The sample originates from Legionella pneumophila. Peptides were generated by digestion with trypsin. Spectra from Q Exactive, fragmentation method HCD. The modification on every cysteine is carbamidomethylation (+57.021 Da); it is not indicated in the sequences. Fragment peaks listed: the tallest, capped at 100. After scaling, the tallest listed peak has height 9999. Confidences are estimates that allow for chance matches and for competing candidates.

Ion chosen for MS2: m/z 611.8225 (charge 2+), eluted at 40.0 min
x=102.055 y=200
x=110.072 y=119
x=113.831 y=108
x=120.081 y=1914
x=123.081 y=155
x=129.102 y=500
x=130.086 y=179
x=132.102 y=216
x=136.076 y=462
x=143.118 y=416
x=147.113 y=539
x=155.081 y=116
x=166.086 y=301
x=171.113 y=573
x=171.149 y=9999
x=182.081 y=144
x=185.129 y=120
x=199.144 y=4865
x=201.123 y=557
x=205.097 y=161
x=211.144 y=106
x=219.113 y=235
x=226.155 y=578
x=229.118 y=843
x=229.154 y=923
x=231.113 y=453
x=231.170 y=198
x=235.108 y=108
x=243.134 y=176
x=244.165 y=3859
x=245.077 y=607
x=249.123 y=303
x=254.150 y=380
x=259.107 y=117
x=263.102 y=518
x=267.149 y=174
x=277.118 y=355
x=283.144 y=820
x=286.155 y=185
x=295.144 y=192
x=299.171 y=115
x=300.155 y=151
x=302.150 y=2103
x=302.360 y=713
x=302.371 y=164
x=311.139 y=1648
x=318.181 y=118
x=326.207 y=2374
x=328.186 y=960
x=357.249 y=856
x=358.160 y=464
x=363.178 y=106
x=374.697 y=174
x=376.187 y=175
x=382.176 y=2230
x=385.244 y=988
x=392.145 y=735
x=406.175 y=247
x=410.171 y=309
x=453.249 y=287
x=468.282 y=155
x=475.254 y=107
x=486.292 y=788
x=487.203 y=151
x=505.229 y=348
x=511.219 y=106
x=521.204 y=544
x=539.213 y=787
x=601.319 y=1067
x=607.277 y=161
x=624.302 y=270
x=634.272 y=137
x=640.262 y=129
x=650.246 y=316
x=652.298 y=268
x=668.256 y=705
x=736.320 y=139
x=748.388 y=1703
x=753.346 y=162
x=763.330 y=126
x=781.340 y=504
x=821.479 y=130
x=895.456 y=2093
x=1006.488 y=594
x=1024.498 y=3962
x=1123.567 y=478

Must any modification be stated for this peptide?
No reportable modification.

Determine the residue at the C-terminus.
The residue is lysine (K).

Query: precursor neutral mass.
With 1.00728 as the proton mass, (m/z − 1.00728) × 2 = 1221.630 Da.

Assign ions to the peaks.
147.11  y1+ +K
244.17  y2+ +P
357.25  y3+ +L
486.29  y4+ +E
601.32  y5+ +D
748.39  y6+ +F
374.70  y6++
895.46  y7+ +F
1024.50  y8+ +E
1123.57  y9+ +V
199.14  b2+ +VV
328.19  b3+ +E
475.25  b4+ +F
129.10  y1-H2O+
130.09  y1-NH3+
226.16  y2-H2O+
468.28  y4-H2O+
1006.49  y8-H2O+
171.15  a2+
201.12  int(VE-CO)
211.14  int(LP)
229.12  int(VE)
235.11  int(FD-CO)
243.13  int(EL)
245.08  int(DE)
249.12  int(EF-CO)
259.11  int(EF-H2O)
263.10  int(FD)
267.15  int(FF-CO)
277.12  int(EF)
295.14  int(FF)
358.16  int(DEL)
376.19  int(VEF)
392.15  int(FDE)
410.17  int(FFD)
505.23  int(FDEL)
539.21  int(EFFD)
102.06  E immonium
120.08  F immonium

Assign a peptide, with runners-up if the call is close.
VVEFFDELPK
How sure: 0.99

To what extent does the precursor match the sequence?
Computed m/z 611.8213, giving +1.9 ppm error.

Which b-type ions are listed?
b2, b3 and b4.

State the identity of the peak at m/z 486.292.
At m/z 486.292 the ion is y4+, which denotes the last 4 residues (ELPK), charge 1+.